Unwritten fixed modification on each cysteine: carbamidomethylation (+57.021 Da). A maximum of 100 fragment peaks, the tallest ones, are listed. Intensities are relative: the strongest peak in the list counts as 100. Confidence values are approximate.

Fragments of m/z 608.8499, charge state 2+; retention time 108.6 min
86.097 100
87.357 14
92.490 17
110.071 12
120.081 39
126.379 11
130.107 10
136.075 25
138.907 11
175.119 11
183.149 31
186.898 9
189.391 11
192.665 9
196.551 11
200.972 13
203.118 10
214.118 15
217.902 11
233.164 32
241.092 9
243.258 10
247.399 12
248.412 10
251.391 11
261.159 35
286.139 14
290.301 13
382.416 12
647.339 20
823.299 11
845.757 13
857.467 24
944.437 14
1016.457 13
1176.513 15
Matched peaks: y1 +R = 175.119; y5 = 647.339; y7 +PI = 857.467; b2 +FL = 261.159; a2 = 233.164; imm. L/I = 86.097; imm. F = 120.081
Top candidate: FLVPIETIER (confidence 70%)

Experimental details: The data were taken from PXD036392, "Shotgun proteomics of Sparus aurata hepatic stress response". Source organism: Sparus aurata. Recorded for this sample: material: liver; trial: net handling; time: 45 days. Protein digestion was performed with trypsin. Analysis was carried out on Q Exactive.